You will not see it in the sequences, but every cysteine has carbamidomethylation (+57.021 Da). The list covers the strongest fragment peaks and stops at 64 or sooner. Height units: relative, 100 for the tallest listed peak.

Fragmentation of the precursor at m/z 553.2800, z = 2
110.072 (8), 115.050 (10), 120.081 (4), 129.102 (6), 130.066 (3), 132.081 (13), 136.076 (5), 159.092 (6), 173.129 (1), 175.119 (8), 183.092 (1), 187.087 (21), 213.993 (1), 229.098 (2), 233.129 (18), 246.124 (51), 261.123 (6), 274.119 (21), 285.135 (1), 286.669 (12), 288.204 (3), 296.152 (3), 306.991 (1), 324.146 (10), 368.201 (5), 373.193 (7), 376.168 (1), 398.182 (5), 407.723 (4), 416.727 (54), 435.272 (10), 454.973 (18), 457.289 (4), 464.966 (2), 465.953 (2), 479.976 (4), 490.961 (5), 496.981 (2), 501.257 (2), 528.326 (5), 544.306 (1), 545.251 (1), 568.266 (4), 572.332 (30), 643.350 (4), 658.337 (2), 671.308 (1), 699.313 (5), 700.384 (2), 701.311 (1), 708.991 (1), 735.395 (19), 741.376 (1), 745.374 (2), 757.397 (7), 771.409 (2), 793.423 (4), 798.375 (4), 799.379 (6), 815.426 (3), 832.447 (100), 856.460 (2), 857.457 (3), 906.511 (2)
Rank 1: SWPYHFLR [90%]
Modifications: none | Calculated mass: 1104.5505 Da | Precursor mass error: -4.6 ppm | Bond coverage: 6 of 7 | Order not fixed by the main ion series: S1-W2
Peak labels:
110.072 8 imm(H)
115.050 10 ?
120.081 4 imm(F)
129.102 6 ?
130.066 3 ?
132.081 13 ?
136.076 5 imm(Y)
159.092 6 imm(W)
173.129 1 ?
175.119 8 y1
183.092 1 ?
187.087 21 ?
213.993 1 ?
229.098 2 ?
233.129 18 internal-PY-CO
246.124 51 a2
261.123 6 internal-PY
274.119 21 b2
285.135 1 internal-HF
286.669 12 y4++
288.204 3 y2
296.152 3 ?
306.991 1 ?
324.146 10 ?
368.201 5 y5++
373.193 7 ?
376.168 1 ?
398.182 5 internal-PYH
407.723 4 ?
416.727 54 y6++
435.272 10 y3
454.973 18 ?
457.289 4 ?
464.966 2 ?
465.953 2 ?
479.976 4 ?
490.961 5 ?
496.981 2 ?
501.257 2 y7-NH3++
528.326 5 ?
544.306 1 ?
545.251 1 internal-PYHF
568.266 4 ?
572.332 30 y4
643.350 4 ?
658.337 2 internal-PYHFL
671.308 1 ?
699.313 5 ?
700.384 2 ?
701.311 1 ?
708.991 1 ?
735.395 19 y5
741.376 1 ?
745.374 2 ?
757.397 7 ?
771.409 2 ?
793.423 4 ?
798.375 4 ?
799.379 6 ?
815.426 3 y6-NH3
832.447 100 y6
856.460 2 ?
857.457 3 ?
906.511 2 ?

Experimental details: This sample is of Homo sapiens origin. Fragmentation was carried out by HCD.